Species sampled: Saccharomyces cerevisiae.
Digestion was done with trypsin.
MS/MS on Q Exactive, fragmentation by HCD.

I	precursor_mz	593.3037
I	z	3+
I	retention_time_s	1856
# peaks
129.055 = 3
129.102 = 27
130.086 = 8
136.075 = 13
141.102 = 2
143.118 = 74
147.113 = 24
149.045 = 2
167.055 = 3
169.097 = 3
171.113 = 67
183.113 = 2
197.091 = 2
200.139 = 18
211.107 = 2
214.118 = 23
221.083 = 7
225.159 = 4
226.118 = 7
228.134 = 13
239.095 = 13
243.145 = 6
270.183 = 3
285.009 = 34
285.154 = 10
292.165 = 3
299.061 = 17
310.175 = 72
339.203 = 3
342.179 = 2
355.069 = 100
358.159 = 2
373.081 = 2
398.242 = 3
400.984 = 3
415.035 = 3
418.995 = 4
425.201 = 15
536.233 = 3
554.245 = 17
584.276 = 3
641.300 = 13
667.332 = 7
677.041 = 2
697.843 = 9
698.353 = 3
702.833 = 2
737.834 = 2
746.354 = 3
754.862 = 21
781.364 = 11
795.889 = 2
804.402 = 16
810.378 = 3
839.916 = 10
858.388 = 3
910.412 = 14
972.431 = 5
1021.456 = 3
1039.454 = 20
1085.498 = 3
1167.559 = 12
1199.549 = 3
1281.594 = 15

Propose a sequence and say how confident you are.
VAVNLNKEENIEDYK
Est. probability: 99%
Other possibilities: none in contention

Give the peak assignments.
* 129.102 = y(1)-H2O
* 130.086 = y(1)-NH3
* 136.075 = imm. Y
* 143.118 = a(2)
* 147.113 = y(1)
* 171.113 = b(2)
* 200.139 = NL-CO internal
* 214.118 = VN internal
* 228.134 = NL internal
* 243.145 = NK internal
* 270.183 = b(3)
* 285.154 = AVN internal
* 292.165 = y(2)-H2O
* 310.175 = y(2)
* 342.179 = NLN internal
* 358.159 = IED internal
* 398.242 = AVNL internal
* 425.201 = y(3)
* 536.233 = y(4)-H2O
* 554.245 = y(4)
* 584.276 = y(9)^2
* 641.300 = y(10)^2
* 667.332 = y(5)
* 697.843 = y(11)^2
* 746.354 = y(12)-NH3^2
* 754.862 = y(12)^2
* 781.364 = y(6)
* 795.889 = y(13)-NH3^2
* 804.402 = y(13)^2
* 839.916 = y(14)^2
* 910.412 = y(7)
* 1021.456 = y(8)-H2O
* 1039.454 = y(8)
* 1167.559 = y(9)
* 1281.594 = y(10)

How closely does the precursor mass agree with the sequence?
The calculated m/z is 593.3037, so the error is -0.1 ppm.

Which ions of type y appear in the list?
y1, y2, y3, y4, y5, y6, y7, y8, y9, y10, y11, y12, y13 and y14.